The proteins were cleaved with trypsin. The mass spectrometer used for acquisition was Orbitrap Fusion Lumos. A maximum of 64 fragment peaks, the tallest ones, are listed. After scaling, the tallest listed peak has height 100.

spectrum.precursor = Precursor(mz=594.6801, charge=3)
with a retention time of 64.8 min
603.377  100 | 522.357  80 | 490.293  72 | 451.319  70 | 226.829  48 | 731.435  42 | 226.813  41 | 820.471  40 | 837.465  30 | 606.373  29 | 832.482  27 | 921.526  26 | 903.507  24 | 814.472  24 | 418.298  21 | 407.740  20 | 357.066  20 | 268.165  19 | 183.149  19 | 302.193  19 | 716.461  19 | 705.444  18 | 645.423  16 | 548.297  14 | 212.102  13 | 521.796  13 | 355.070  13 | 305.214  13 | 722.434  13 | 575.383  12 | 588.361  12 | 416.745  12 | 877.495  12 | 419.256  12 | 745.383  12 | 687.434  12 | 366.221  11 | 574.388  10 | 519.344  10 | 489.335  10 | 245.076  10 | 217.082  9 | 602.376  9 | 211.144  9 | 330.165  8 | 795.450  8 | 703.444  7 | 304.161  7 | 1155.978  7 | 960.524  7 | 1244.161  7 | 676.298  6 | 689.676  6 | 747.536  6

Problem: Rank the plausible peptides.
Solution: [+304.2071]-NAIQTLDEAAK[+304.2071], 0.95

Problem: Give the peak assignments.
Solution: 451.319 -> y1, 522.357 -> y2, 722.434 -> y4, 837.465 -> y5, 419.256 -> b1, 490.293 -> b2, 603.377 -> b3, 731.435 -> b4, 832.482 -> b5, 814.472 -> b5-H2O, 575.383 -> a3, 703.444 -> a4, 217.082 -> internal DE-CO, 245.076 -> internal DE, 330.165 -> internal TLD, 305.214 -> intact tag

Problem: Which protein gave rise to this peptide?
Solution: Glutamate dehydrogenase (Bd0717, Q6MPX2), residues 16 to 26.

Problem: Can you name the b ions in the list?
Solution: b1, b2, b3, b4 and b5.